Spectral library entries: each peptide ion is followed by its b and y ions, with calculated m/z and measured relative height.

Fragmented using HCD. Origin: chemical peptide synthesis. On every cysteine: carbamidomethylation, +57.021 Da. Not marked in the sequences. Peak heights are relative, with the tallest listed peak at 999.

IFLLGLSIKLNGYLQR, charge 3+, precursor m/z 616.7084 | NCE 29
175.119	91	y1+
261.160	635	b2+
374.244	271	b3+
416.262	29	y3+
496.288	92	y8++
544.349	25	b5+
552.830	63	y9++
579.325	27	y4+
596.346	175	y10++
636.346	53	y5+
652.888	112	y11++
681.399	976	y12++
737.941	672	y13++
750.389	130	y6+
794.483	999	y14++
863.473	154	y7+
868.017	361	y15++
991.568	147	y8+
1104.652	20	y9+
1191.684	43	y10+

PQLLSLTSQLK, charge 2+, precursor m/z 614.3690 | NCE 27
147.113	82	y1+
226.119	999	b2+
260.197	71	y2+
339.203	601	b3+
388.255	24	y3+
452.287	218	b4+
475.287	92	y4+
539.319	60	b5+
565.843	58	y10++
576.335	157	y5+
652.403	27	b6+
689.419	140	y6+
753.451	23	b7+
776.451	549	y7+
889.535	553	y8+
968.541	41	b9+
1002.619	826	y9+
1081.625	20	b10+
1130.678	115	y10+

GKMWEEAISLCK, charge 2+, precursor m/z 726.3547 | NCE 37
147.113	160	y1+
186.124	817	b2+
307.143	999	y2+
317.164	426	b3+
420.228	245	y3+
503.243	60	b4+
507.260	673	y4+
620.344	169	y5+
632.286	29	b5+
691.381	187	y6+
761.329	30	b6+
820.423	159	y7+
832.366	65	b7+
945.450	28	b8+
949.466	191	y8+
1032.482	30	b9+
1135.545	150	y9+
1266.586	69	y10+

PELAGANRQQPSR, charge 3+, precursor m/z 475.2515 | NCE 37
175.119	231	y1+
227.103	473	b2+
340.187	80	b3+
359.204	202	y3+
469.246	56	b9++
487.262	68	y4+
507.265	245	y9++
542.784	724	y10++
599.326	999	y11++
615.321	101	y5+
663.847	876	y12++

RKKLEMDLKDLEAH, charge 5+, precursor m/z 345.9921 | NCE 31
156.077	999	y1+
207.153	54	b3++
219.147	23	b5+++
227.114	361	y2+
235.124	16	y4++
263.695	74	b4++
285.203	45	b2+
301.169	14	b7+++
328.216	114	b5++
356.156	92	y3+
356.685	72	y6++
393.736	62	b6++
413.298	55	b3+
419.904	98	b10+++
451.250	173	b7++
469.241	50	y4+
470.740	33	y8++
507.792	93	b8++
526.382	25	b4+
571.839	23	b9++
584.267	121	y5+
629.353	62	b10++
655.425	52	b5+
712.362	31	y6+
786.465	17	b6+
901.492	47	b7+
1014.576	22	b8+

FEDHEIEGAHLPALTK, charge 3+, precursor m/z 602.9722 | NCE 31
147.113	381	y1+
248.160	314	y2+
265.171	12	y5++
277.118	175	b2+
361.245	127	y3+
390.242	270	y7++
392.145	49	b3+
425.761	25	y8++
432.282	49	y4+
454.272	127	y9++
479.201	14	b8++
518.793	45	y10++
529.204	61	b4+
529.334	999	y5+
575.335	62	y11++
583.249	667	b10++
639.856	35	y12++
642.419	323	y6+
658.247	199	b5+
688.318	63	b12++
708.386	122	y13++
723.836	350	b13++
765.899	173	y14++
771.331	125	b6+
779.477	87	y7+
780.378	105	b14++
830.420	94	y15++
830.902	79	b15++
900.373	90	b7+
907.536	71	y9+
957.395	104	b8+
1028.432	451	b9+
1036.579	53	y10+
1149.663	37	y11+
1165.491	108	b10+
1278.575	99	b11+

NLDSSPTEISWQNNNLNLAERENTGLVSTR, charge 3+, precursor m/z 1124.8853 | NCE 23
175.119	13	y1+
228.134	375	b2+
343.161	131	b3+
363.199	23	y3+
430.193	69	b4+
462.267	14	y4+
517.225	73	b5+
566.807	27	y10++
631.328	66	y11++
666.847	110	y12++
715.326	12	b7+
723.389	18	y13++
780.410	120	y14++
836.952	56	y15++
844.368	61	b8+
893.974	58	y16++
950.995	70	y17++
957.452	86	b9+
1008.017	225	y18++
1044.484	15	b10+
1072.046	276	y19++
1165.086	288	y20++
1208.602	820	y21++
1230.564	14	b11+
1265.144	328	y22++
1329.665	76	y23++
1358.622	15	b12+
1380.189	93	y24++
1428.715	999	y25++
1472.231	193	y26++
1515.747	195	y27++
1573.261	346	y28++

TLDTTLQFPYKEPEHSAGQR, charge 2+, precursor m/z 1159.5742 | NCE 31
175.119	69	y1+
215.139	62	b2+
330.166	80	b3+
360.199	48	y3+
431.214	89	b4+
518.268	111	y5+
532.261	126	b5+
569.784	26	y10++
645.345	98	b6+
655.327	180	y6+
699.842	96	y12++
773.376	143	y13++
837.405	40	y14++
881.422	584	y8+
893.947	65	y15++
920.472	114	b8+
944.460	27	b16++
944.471	27	y16++
994.995	168	y17++
1010.465	202	y9+
1052.508	46	y18++
1138.560	127	y10+
1301.623	76	y11+
1398.676	999	y12+
1437.726	65	b12+
1545.745	287	y13+
1663.821	25	b14+
1673.803	128	y14+
1887.912	28	b16+
1887.935	28	y16+